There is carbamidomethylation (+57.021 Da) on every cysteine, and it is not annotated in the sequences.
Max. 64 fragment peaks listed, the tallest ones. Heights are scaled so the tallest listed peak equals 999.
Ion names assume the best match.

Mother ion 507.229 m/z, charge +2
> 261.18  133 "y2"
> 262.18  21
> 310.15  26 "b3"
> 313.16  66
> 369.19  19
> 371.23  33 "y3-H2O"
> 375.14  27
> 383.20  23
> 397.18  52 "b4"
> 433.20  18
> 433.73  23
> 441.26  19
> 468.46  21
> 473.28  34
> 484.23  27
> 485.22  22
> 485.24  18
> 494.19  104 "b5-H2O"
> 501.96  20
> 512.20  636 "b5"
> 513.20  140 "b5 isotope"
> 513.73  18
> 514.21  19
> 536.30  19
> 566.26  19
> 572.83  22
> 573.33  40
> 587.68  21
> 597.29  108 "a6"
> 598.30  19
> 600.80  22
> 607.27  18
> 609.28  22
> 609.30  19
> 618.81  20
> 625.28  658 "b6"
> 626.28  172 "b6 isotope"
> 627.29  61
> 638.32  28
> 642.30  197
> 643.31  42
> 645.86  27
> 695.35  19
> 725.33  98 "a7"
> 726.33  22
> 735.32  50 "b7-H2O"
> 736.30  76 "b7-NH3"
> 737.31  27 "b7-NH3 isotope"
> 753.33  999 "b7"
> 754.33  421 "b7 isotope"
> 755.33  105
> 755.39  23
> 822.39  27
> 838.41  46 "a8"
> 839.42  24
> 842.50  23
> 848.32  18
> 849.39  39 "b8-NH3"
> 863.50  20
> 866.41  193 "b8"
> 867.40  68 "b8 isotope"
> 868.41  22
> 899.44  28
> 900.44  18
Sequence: HGDSDLQLE, 99%
PTMs: none
Molecular formula: C41H64N12O18
Share of listed intensity explained: 75%
Order not shown by the fragments: H1-D3

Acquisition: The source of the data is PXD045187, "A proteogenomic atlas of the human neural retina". This sample is of Homo sapiens origin. Proteogenomic atlas of the healthy human neural retina, combining long-read RNA sequencing, whole-genome sequencing and shotgun proteomics to find novel transcript and protein isoforms. Neural retina from three donors without visual impairment was digested with several proteases to maximise coverage and searched against a custom database of predicted novel open reading frames. Retina homogenised, reduced/alkylated, in-solution digestion with trypsin, chymotrypsin or LysC+AspN; Evosep One C18 (30 samples/day), timsTOF Pro 2, positive mode dda-PASEF. Enzyme: chymotrypsin. Analysis was carried out on timsTOF Pro 2. Fragment tolerance: 0.5 m/z.